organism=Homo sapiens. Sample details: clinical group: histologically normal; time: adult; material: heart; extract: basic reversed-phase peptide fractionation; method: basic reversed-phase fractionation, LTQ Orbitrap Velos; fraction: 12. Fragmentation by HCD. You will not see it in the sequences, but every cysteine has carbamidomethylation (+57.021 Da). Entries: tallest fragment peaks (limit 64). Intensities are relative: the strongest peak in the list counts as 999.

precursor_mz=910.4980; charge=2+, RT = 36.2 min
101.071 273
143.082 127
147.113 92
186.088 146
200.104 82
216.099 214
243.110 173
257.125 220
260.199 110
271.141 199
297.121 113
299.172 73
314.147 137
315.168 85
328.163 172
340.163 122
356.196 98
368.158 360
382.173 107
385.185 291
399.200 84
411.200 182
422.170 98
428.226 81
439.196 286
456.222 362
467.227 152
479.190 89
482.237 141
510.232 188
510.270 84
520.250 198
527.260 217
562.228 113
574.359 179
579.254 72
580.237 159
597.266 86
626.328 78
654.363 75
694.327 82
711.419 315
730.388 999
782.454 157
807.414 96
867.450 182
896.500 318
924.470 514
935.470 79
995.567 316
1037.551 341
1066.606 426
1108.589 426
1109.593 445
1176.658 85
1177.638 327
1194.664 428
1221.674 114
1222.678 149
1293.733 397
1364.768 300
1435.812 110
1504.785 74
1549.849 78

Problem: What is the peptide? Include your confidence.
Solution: AAQNAAVQAVNAHSNILK
Reliability: very high

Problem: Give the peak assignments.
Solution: 101.071 [imm(Q)]; 143.082 [b2+]; 147.113 [y1+]; 186.088 [internal NA]; 200.104 [internal AQ]; 243.110 [internal QN]; 257.125 [internal NAA]; 260.199 [y2+]; 271.141 [b3+]; 299.172 [internal AVQ]; 314.147 [internal AQN]; 315.168 [internal SNI]; 356.196 [internal NAAV]; 368.158 [b4-NH3+]; 385.185 [b4+]; 428.226 [a5+]; 439.196 [b5-NH3+]; 456.222 [b5+]; 510.232 [b6-NH3+]; 527.260 [b6+]; 574.359 [y5+]; 626.328 [b7+]; 711.419 [y6+]; 782.454 [y7+]; 807.414 [b9-H2O+]; 896.500 [y8+]; 995.567 [y9+]; 1066.606 [y10+]; 1176.658 [y11-H2O+]; 1177.638 [y11-NH3+]; 1194.664 [y11+]; 1293.733 [y12+]; 1364.768 [y13+]; 1435.812 [y14+]; 1549.849 [y15+]

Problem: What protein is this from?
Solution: MICOS complex subunit MIC60 (IMMT, Q16891), residues 240 to 257.